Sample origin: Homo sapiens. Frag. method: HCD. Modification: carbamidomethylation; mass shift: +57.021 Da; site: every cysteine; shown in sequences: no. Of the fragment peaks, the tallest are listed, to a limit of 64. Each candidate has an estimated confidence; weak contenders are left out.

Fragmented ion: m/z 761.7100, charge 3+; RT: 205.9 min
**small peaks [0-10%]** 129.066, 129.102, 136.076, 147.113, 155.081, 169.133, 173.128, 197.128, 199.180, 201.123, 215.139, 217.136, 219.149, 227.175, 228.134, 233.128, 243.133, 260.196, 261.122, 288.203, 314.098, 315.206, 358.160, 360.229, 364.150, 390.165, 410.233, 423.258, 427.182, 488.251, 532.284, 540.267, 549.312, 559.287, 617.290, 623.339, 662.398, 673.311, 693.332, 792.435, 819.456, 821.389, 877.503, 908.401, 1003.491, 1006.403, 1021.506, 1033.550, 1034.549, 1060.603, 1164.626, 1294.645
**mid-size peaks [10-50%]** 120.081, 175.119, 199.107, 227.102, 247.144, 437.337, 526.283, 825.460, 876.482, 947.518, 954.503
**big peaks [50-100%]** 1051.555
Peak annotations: 120.081 [imm F]; 136.076 [imm Y]; 175.119 [y1]; 199.107 [PE-CO internal]; 199.180 [a2]; 215.139 [EL-CO internal]; 227.102 [PE internal]; 227.175 [b2]; 228.134 [LN internal]; 243.133 [EL internal]; 288.203 [y2]; 390.165 [PEY internal]; 526.283 [y8++]; 532.284 [y4-NH3]; 549.312 [y4]; 617.290 [PEYLN internal]; 662.398 [y5]; 825.460 [y6]; 954.503 [y7]; 1033.550 [y8-H2O]; 1034.549 [y8-H2O 13C]; 1051.555 [y8]
ID: LIMDNCEELIPEYLNFIR selected as M+1 (prob. 0.90)
Modified residues: only the fixed ones
Share of listed intensity explained: 53%
Organism: Homo sapiens
Observed mass: 2282.108 Da (M+1 peak)